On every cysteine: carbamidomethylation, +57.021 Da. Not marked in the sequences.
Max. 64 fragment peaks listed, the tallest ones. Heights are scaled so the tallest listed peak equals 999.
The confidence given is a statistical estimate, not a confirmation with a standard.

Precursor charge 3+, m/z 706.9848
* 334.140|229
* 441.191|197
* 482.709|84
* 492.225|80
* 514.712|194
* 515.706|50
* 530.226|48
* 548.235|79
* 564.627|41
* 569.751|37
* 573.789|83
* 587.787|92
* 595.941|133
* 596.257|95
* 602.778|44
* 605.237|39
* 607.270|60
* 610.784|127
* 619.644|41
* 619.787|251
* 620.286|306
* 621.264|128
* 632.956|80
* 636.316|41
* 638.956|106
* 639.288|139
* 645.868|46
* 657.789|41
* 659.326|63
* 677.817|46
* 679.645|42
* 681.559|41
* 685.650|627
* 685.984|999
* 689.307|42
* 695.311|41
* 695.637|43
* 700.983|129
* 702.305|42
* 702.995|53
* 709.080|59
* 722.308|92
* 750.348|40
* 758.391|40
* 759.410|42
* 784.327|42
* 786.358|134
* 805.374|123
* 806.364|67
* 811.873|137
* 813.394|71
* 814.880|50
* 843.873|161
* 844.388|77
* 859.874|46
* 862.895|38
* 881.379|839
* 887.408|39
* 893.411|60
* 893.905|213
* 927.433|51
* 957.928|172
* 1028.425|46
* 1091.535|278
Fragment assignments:
y4 492.225
y5 +E 621.264
y6 +Y 784.327
y7 +P 881.379
y7++ 441.191
y8 +M(ox) 1028.425
y8++ 514.712
y10++ +GK 607.270
y11++ +T 657.789
y12++ +E 722.308
y13++ +K 786.358
y14++ +D 843.873
y15++ +V 893.411
y15+++ 595.941
y16++ +E 957.928
y16+++ 638.956
b3 +GFE 334.140
b5 +VD 548.235
b7 +KE 805.374
b10 +TGK 1091.535
b11++ +M(ox) 619.787
y8-CH4SO++ 482.709
y9-H2O++ 569.751
y14-CH4SO++ 811.873
b5-H2O 530.226
b11-H2O++ 610.784
prec-CH4SO+++ 685.650
prec-H2O+++ 700.983
b11++ isotope 620.286
y16+++ isotope 639.288
prec-CH4SO+++ isotope 685.984
Best match: GFEVDKETGKM(ox)PYEAMDR
Certainty: 99%
Precursor mass error: -3.4 ppm | Explained intensity: 76% | Cleavages seen: 12 of 17 | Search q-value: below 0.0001 | Observed mass: 2117.933 Da

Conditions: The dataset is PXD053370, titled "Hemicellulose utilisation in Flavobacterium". This one is from Flavobacterium sp. F52. Conditions of this sample: strain: DSM2064 (UW101); material: whole cells; medium: minimal A medium with xyloglucan. The digestion used trypsin. Instrument of acquisition: Orbitrap Fusion.